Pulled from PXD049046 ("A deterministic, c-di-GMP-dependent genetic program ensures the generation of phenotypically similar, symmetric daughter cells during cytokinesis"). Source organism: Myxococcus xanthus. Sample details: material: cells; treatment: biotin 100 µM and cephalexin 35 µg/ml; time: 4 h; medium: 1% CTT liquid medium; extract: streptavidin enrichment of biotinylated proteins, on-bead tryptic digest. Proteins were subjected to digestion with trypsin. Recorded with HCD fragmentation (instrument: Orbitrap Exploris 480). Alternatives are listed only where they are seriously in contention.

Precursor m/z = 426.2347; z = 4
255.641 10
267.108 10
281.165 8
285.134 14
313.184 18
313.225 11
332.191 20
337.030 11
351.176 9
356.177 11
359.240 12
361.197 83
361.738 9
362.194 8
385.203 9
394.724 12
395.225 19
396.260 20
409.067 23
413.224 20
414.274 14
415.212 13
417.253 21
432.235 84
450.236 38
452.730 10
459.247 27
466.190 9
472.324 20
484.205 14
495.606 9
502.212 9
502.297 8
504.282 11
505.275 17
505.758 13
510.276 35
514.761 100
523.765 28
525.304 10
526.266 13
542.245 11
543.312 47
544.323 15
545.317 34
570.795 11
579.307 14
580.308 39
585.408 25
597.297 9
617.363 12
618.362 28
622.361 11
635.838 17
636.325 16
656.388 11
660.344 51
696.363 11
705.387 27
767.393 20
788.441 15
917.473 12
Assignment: KLATELEEKDIAWR
Certainty: 99%
Alternative assignments: none in contention
Mass error: -0.0 ppm | Neutral mass: 1700.910 Da
What each peak is:
b3 313.23
y2 361.20
y6++ 394.72
b4-H2O 396.26
b4 414.27
y3-NH3 415.21
y3 432.24
y7-H2O++ 450.24
y7++ 459.25
internal EEKD 502.21
y8-H2O++ 514.76
y8++ 523.77
b5-H2O 525.30
b5 543.31
y4 545.32
b10-NH3++ 570.80
b10++ 579.31
y9++ 580.31
b6 656.39
y5 660.34
y6 788.44
y7 917.47